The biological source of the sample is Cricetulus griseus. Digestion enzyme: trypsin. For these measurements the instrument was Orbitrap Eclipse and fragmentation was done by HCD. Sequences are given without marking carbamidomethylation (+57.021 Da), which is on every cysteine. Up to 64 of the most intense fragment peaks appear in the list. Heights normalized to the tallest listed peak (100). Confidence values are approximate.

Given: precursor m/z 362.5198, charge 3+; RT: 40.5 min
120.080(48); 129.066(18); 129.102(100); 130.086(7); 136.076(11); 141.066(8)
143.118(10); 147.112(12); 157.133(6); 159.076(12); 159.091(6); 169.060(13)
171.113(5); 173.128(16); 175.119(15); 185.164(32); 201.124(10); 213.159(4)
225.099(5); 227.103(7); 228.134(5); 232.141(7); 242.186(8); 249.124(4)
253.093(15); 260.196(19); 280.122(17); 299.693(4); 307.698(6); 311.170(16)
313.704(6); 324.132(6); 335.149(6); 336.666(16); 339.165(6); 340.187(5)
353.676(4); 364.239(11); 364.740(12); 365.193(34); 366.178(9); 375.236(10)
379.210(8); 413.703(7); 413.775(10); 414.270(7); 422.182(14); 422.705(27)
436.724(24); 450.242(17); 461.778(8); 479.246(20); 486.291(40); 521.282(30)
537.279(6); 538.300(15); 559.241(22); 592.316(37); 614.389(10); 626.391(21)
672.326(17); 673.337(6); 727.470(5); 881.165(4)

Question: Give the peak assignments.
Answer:
m/z 120.080: imm(F)
m/z 129.066: b2
m/z 175.119: y1
m/z 232.141: y2
m/z 324.132: internal DHA
m/z 339.165: b4-H2O
m/z 365.193: y7^2
m/z 366.178: internal IDH
m/z 379.210: y3
m/z 413.703: y8-H2O^2
m/z 422.705: y8^2
m/z 450.242: y4
m/z 479.246: y9^2
m/z 521.282: y5
m/z 592.316: y6

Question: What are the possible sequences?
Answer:
  GAIDHAAAFGR	99%

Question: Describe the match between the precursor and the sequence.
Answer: Compared with the calculated m/z (362.5211), the error amounts to -3.5 ppm.